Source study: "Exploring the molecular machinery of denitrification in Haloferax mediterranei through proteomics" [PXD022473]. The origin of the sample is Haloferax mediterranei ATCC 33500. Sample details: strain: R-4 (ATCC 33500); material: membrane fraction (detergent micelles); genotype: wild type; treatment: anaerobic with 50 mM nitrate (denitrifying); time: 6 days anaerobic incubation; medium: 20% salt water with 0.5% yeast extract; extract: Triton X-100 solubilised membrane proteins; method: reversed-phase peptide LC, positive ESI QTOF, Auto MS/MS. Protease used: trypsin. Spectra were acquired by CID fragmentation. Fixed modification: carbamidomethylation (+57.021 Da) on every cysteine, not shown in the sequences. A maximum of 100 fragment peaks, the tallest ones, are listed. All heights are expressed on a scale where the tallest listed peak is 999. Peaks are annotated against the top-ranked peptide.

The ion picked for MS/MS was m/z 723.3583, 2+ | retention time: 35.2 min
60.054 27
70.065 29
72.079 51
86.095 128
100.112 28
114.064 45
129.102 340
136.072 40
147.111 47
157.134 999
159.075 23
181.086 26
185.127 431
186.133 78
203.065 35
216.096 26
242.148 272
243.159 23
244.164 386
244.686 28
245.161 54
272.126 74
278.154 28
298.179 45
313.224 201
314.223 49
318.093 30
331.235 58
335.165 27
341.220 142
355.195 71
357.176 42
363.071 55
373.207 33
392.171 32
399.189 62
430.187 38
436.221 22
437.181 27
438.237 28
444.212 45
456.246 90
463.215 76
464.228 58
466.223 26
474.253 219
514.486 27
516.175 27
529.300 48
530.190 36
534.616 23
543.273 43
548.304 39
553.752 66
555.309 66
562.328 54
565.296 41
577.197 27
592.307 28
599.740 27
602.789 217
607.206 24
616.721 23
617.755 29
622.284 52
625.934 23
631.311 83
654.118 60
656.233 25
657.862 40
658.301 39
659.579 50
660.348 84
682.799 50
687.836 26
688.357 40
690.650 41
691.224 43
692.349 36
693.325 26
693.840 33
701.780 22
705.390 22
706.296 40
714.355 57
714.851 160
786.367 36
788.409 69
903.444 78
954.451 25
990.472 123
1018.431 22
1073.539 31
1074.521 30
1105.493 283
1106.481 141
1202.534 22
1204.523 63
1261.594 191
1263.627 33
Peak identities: y1 147.111, y2 244.164, y3 373.207, y4 474.253, y6 660.348, y7 788.409, y8 903.444, y9 990.472, y10 1105.493, y11^2 602.789, y12 1261.594, y13^2 687.836, b2 185.127, b3 242.148, b4 341.220, b5 456.246, b6 543.273, b7 658.301, b8 786.367, b12 1202.534, y1-H2O 129.102, y3-H2O 355.195, y5-H2O 555.309, y12-H2O^2 622.284, b5-H2O 438.237, b10-H2O 954.451, a2 157.134, a4 313.224, p-H2O^2 714.355, p-NH3^2 714.851, int. DS 203.065, int. QS 216.096, int. DSD 318.093, immonium P 70.065, immonium V 72.079, immonium L/I 86.095, b2 M+1 186.133
Top candidate: AIGVDSDQSVTEPK
How sure: 0.99
Other contenders: nothing close
Modified residues: none
Formula: C60H100N16O25
Calculated mass: 1444.7046 Da
Precursor error: -1.7 ppm
Backbone bonds with an ion: 12 of 13
Source protein: ABC transporter (HFX_1477, I3R4M5)
Species: Haloferax mediterranei
Neutral mass: 1444.702 Da
Peptide ends: one end was not made by the enzyme
Residues the ladder does not order: S9-V10